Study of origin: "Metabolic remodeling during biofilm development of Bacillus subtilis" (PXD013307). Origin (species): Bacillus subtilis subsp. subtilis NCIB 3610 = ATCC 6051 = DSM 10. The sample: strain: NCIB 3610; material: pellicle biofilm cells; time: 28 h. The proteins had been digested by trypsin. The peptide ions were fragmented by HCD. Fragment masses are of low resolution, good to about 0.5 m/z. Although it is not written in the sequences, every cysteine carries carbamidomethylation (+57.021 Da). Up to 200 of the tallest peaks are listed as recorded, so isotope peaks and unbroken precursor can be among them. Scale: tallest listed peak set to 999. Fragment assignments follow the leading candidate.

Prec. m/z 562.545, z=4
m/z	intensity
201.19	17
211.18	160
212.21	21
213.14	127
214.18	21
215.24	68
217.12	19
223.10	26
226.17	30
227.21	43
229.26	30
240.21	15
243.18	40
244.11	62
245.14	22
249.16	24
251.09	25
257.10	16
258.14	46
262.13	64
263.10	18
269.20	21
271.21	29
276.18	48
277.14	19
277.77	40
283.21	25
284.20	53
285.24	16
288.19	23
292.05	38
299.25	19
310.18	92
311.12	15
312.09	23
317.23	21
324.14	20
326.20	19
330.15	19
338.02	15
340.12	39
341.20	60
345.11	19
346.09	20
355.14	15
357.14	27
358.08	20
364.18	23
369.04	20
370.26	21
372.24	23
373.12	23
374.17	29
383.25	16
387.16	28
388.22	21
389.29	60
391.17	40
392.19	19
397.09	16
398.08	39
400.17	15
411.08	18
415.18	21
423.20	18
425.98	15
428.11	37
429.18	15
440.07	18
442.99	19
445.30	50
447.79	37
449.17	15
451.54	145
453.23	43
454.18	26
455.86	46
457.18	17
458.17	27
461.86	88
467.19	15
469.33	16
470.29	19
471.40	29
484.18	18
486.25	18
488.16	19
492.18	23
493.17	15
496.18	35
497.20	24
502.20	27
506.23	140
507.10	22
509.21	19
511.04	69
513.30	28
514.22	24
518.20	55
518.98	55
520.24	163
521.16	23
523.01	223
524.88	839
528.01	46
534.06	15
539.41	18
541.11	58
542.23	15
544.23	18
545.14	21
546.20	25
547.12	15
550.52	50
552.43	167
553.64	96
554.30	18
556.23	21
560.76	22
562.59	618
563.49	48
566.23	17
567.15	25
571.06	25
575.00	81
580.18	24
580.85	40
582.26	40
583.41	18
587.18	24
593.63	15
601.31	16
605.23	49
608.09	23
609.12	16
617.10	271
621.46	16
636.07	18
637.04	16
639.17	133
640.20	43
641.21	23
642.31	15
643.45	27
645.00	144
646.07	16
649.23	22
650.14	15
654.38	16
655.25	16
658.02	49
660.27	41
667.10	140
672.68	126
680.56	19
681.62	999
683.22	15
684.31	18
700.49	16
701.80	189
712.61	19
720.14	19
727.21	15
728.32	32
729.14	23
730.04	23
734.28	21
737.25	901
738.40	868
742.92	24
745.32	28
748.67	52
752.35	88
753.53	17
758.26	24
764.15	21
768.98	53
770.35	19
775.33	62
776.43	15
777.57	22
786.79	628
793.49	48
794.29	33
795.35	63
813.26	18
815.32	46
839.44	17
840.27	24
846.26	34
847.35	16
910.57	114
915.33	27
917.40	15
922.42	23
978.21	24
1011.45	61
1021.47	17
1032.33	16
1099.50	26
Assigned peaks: 276.18 y2+ +EK, 552.43 y4+ +YI, 639.17 y5+ +S, 752.35 y6+ +L, 915.33 y7+ +Y, 1099.50 y9+ +PS, 582.26 b5+, 922.42 b8+ +PDQ, 461.86 b8++, 575.00 b10++ +PE, 667.10 b12++ +PS, 583.41 b5+ M+1, 640.20 y5+ M+1, 753.53 y6+ M+1
Peptide: KKDPLPDQPEPSYLSYIEK
Estimated confidence: fairly high
Modifications: none
Elemental formula: C103H159N23O33
Monoisotopic mass: 2246.1471 Da
Share of listed intensity explained: 8%
Bond coverage: 8 of 18
Source protein: Plipastatin synthase subunit A (ppsA, P39845)
Position in protein: 160-178
Taxon: Bacillus subtilis